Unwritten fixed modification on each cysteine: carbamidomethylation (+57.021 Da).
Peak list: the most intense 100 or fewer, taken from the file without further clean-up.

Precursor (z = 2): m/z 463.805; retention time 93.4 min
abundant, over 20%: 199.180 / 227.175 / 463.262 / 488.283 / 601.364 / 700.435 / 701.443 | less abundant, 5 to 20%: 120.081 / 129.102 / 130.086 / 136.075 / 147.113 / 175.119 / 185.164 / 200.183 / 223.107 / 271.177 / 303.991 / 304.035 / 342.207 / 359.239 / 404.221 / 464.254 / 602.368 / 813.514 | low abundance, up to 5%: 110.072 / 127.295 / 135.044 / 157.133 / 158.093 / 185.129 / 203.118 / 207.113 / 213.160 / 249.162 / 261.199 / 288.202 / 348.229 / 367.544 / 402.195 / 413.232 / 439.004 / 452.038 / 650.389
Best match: LIVIEALR, 0.99
Molecular formula: C43H79N11O11
Matched intensity: 67%
Cleavages seen: 7 of 7
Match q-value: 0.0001
Neutral mass: 925.595 Da
Order not fixed by the main ion series: none
Fragment matches:
internal-AL-28 157.133
y1-17 158.093
y1 175.119
internal-AL 185.129
internal-IV-28 185.164
a2 199.180
a2 iso1 200.183
internal-IV 213.160
b2 227.175
y2-17 271.177
y2 288.202
y6-17^2 342.207
y3 359.239
y4 488.283
y5 601.364
y5 iso1 602.368
y6 700.435
y6 iso1 701.443
y7 813.514

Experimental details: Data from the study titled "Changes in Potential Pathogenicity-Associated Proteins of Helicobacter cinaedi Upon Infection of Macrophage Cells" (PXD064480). Organism: Helicobacter cinaedi CCUG 18818 = ATCC BAA-847. Sample conditions: strain: ATCC BAA-847. The digestion used trypsin. Spectra from Q Exactive HF.